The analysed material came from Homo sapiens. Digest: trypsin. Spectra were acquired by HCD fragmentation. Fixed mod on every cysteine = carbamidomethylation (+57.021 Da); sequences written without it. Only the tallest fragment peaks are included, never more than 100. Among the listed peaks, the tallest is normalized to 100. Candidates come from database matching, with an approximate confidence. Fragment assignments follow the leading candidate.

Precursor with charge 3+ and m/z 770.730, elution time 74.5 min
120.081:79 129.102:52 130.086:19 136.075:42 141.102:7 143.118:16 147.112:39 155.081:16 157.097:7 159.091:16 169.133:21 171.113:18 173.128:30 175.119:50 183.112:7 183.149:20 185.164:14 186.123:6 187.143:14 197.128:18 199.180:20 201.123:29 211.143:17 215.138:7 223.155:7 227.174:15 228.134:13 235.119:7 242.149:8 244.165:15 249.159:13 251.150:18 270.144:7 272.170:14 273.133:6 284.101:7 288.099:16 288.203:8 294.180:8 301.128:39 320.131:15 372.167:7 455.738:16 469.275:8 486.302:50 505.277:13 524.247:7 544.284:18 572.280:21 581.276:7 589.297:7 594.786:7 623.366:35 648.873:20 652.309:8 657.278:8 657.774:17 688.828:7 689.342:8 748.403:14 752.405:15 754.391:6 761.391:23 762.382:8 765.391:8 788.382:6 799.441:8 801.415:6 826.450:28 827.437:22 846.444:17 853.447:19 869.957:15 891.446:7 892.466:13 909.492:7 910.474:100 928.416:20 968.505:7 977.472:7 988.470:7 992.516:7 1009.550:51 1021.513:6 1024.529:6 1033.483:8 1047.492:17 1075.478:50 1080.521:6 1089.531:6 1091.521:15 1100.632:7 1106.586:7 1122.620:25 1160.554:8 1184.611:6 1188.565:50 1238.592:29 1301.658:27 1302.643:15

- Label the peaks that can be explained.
  y1 +R = 175.119; y2 +L = 288.203; y4 +PT = 486.302; y5 +H = 623.366; y6 +Q[+0.9840] = 752.405; y7 +T = 853.447; y8 +G = 910.474; y8(2+) = 455.738; y9 +V = 1009.550; y9(2+) = 505.277; y10 +L = 1122.620; y16(2+) = 869.957; b2 +SI = 201.123; b5 +SFH = 572.280; b9 = 928.416; b10 +F = 1075.478; b11 +I = 1188.565; b11(2+) = 594.786; b12 +L = 1301.658; y3-H2O(2+) = 186.123; y4-NH3 = 469.275; y8-H2O = 892.466; y9-NH3 = 992.516; b2-H2O = 183.112; b3-H2O = 270.144; a2 = 173.128; a5 = 544.284; a10 = 1047.492; int(VG-CO) = 129.102; int(VG) = 157.097; int(TL-CO) = 187.143; int(TL-H2O) = 197.128; int(IL-CO) = 199.180; int(TL) = 215.138; int(IL) = 227.174; int(HP) = 235.119; int(SFH) = 372.167; imm(F) = 120.081

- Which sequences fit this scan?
  SISFHPSGDFILVGTQ[+0.9840]HPTLR
Posterior probability: 0.99